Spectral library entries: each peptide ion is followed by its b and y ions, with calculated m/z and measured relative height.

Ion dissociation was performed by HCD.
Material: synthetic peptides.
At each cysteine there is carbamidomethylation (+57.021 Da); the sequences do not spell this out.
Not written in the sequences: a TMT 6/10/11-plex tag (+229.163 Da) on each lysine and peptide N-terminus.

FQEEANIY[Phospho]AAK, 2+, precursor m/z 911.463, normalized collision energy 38
376.2757 999 y1
377.2386 779 b1
447.3128 549 y2
505.2972 579 b2
518.3500 519 y3
634.3398 629 b3
761.3796 410 y4
763.3824 699 b4
834.4195 410 b5
874.4637 170 y5
948.4624 709 b6
988.5066 170 y6
1059.5437 210 y7
1061.5465 380 b7
1188.5863 50 y8
1304.5762 120 b8
1317.6289 30 y9
1375.6133 80 b9
1446.6504 60 b10

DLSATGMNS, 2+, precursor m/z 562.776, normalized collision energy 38
106.0499 30 y1
220.0928 150 y2
345.1971 190 b1
458.2812 170 b2
545.3132 390 b3
616.3503 350 b4
717.3980 340 b5
774.4195 999 b6
905.4600 110 b7

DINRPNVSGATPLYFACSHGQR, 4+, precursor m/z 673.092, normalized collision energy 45
175.1190 989 y1
249.1326 124 y4++
292.6486 31 y5++
303.1775 113 y2
345.1971 803 b1
360.1990 381 y3
364.7163 124 b4++
372.6639 93 y6++
458.2812 196 b2
470.2641 134 b6++
497.2579 278 y4
519.7983 51 b7++
563.3143 165 b8++
572.3242 124 b3
584.2899 309 y5
591.8251 937 b9++
627.3436 999 b10++
677.8674 979 b11++
726.3939 175 b12++
728.4252 51 b4
744.3206 299 y6
782.9359 227 b13++
815.3577 350 y7
962.4261 227 y8
1125.4894 155 y9
1253.6799 62 b10
1354.7277 41 b11

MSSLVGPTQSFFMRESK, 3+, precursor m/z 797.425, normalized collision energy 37
361.2107 515 b1
376.2757 454 y1
448.2427 272 b2
463.3078 333 y2
535.2748 424 b3
592.3503 394 y3
630.8340 121 y8++
648.3588 969 b4
747.4272 999 b5
793.9136 272 y11++
804.4487 696 b6
822.4243 848 y12++
871.9585 454 y13++
899.9627 121 b14++
928.5005 121 y14++
972.0165 303 y15++
1002.5491 91 b8
1015.5325 424 y16++
1260.6608 151 y8

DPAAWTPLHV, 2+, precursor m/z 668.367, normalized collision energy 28
255.1452 939 y2
345.1971 290 b1
368.2292 40 y3
465.2820 629 y4
566.3297 110 y5
584.3242 130 b4
609.8271 999 b9++
752.4090 50 y6
770.4034 240 b5
871.4511 769 b6
968.5039 30 b7
991.5359 170 y9
1081.5880 669 b8